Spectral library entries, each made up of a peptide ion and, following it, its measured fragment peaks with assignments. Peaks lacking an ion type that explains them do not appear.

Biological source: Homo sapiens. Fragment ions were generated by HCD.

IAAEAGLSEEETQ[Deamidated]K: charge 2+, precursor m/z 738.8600
- 157.134 [24] a2
- 185.128 [50] b2
- 201.088 [14] int. AE
- 256.166 [23] b3
- 272.124 [12] int. AAE
- 343.162 [34] int. AAEA
- 357.215 [8] a4
- 377.207 [7] y3
- 385.211 [31] b4
- 456.246 [23] b5
- 513.268 [25] b6
- 626.351 [21] b7
- 646.799 [15] y12++
- 729.850 [10] parent-H2O++
- 764.327 [13] y6
- 851.368 [70] y7
- 964.450 [13] y8
- 1021.469 [100] y9
- 1092.507 [64] y10
- 1221.547 [30] y11
- 1292.586 [31] y12
How sure: confident

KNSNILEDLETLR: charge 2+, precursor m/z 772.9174
- 175.119 [43] y1
- 200.139 [9] int. NI-CO
- 201.123 [13] int. DL-CO
- 213.088 [12] int. ET-H2O
- 228.134 [7] int. NI
- 229.119 [9] int. DL
- 231.097 [8] int. ET
- 389.248 [7] y3
- 631.378 [29] y5
- 746.401 [27] y6
- 764.405 [53] parent-NH3++
- 875.444 [46] y7
- 988.531 [100] y8
- 1101.610 [14] y9
- 1215.669 [9] y10
- 1302.684 [43] y11
- 1416.734 [57] y12
How sure: confident

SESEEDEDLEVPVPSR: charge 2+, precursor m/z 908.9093
- 102.055 [12] immonium E
- 175.119 [17] y1
- 189.087 [29] a2
- 199.071 [12] b2-H2O
- 217.082 [43] b2
- 245.077 [5] int. ED
- 259.091 [5] int. EE
- 286.103 [9] b3-H2O
- 304.115 [8] b3
- 328.113 [7] int. ESE-H2O
- 342.178 [10] y3-NH3
- 346.126 [6] int. ESE
- 359.204 [56] y3
- 415.147 [7] b4-H2O
- 433.157 [4] b4
- 544.190 [5] b5-H2O
- 555.325 [100] y5
- 654.392 [32] y6
- 783.437 [29] y7
- 896.523 [20] y8
- 1011.547 [16] y9
- 1140.590 [16] y10
- 1255.611 [12] y11
- 1384.663 [8] y12
- 1600.745 [6] y14
How sure: confident

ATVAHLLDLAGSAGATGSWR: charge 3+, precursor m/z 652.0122
- 129.066 [11] int. AG
- 173.092 [8] b2
- 173.129 [12] int. TV-CO
- 175.119 [10] y1
- 198.088 [17] int. AGS-H2O
- 201.124 [11] int. TV
- 216.098 [6] int. AGS
- 358.677 [6] y7-H2O++
- 448.231 [6] y3
- 467.772 [10] b9++
- 480.256 [6] b5
- 503.291 [8] b10++
- 505.253 [33] y4
- 566.311 [9] b12-H2O++
- 593.341 [10] b6
- 606.300 [40] y5
- 677.337 [21] y6
- 706.426 [8] b7
- 716.347 [7] y7-H2O
- 734.358 [100] y7
- 805.396 [22] y8
- 821.453 [33] b8
- 892.432 [8] y9
- 934.537 [25] b9
- 949.449 [21] y10
- 1005.574 [13] b10
- 1062.595 [8] b11
- 1131.619 [8] b12-H2O
How sure: confident